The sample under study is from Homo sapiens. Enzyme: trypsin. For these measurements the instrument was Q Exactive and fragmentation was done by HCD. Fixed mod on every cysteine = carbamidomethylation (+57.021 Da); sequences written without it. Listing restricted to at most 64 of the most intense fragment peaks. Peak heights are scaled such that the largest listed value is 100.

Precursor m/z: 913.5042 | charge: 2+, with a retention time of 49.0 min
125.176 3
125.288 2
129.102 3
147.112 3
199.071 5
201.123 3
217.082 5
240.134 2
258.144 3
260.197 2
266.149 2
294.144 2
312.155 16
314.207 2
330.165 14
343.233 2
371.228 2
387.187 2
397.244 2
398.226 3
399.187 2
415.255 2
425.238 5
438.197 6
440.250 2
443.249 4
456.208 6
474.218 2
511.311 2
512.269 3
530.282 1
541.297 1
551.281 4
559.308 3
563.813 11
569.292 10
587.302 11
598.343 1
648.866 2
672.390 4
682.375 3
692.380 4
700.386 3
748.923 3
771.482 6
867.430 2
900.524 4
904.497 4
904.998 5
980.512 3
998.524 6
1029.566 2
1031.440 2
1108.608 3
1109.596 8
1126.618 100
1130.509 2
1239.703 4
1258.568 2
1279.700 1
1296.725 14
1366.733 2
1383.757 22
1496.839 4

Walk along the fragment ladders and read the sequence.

With a charge of 2+, the precursor at m/z 913.5042 amounts to 1824.994 Da as a neutral molecule.

From a start of water plus a proton (19.018), the y ions read from the C-terminal end:
y1 147.112: +128.094 = K
y2 260.197: +113.085 = L/I
y 771.482: +511.285 = an unread stretch
y 900.524: +129.042 = E
y 1029.566: +129.042 = E
y 1126.618: +97.052 = P
y 1239.703: +113.085 = L/I
y 1296.725: +57.022 = G
y 1383.757: +87.032 = S
y 1496.839: +113.082 = L/I
Taking the last y ion from MH+ leaves 329.16 = an unread stretch

From a start of one proton (1.007), the b ions read from the N-terminal end:
b2 217.082: +216.075 = a gap, perhaps D + T, or E + S
b3 330.165: +113.083 = L/I
b4 443.249: +113.084 = L/I
b5 530.282: +87.033 = S
b6 587.302: +57.020 = G
b7 700.386: +113.084 = L/I

Partial sequence: <gap 216.075>LLSGLPEE<gap 511.285>LK. L = Leu or Ile.

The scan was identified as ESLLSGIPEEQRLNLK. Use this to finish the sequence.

216.075 Da is ES, whose residues add up to 216.075.
511.285 Da is QRLN, whose residues add up to 511.287.
Its calculated mass is 1824.995 Da, and the precursor gives 1824.994.

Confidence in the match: 0.99
Ions assigned: 129.102 -> y1-H2O, 147.112 -> y1, 199.071 -> b2-H2O, 201.123 -> internal SL, 217.082 -> b2, 240.134 -> internal LSG-H2O, 258.144 -> internal LSG, 260.197 -> y2, 312.155 -> b3-H2O, 314.207 -> internal SLL, 330.165 -> b3, 371.228 -> internal LLSG, 415.255 -> a4, 425.238 -> b4-H2O, 443.249 -> b4, 512.269 -> b5-H2O, 530.282 -> b5, 559.308 -> a6, 563.813 -> y9^2+, 569.292 -> b6-H2O, 587.302 -> b6, 648.866 -> y11^2+, 672.390 -> a7, 682.375 -> b7-H2O, 692.380 -> y12^2+, 700.386 -> b7, 748.923 -> y13^2+, 771.482 -> y6, 900.524 -> y7, 904.497 -> precursor-H2O^2+, 904.998 -> precursor-H2O^2+ isotope, 1029.566 -> y8, 1108.608 -> y9-H2O, 1109.596 -> y9-NH3, 1126.618 -> y9, 1239.703 -> y10, 1279.700 -> y11-NH3, 1296.725 -> y11, 1366.733 -> y12-NH3, 1383.757 -> y12, 1496.839 -> y13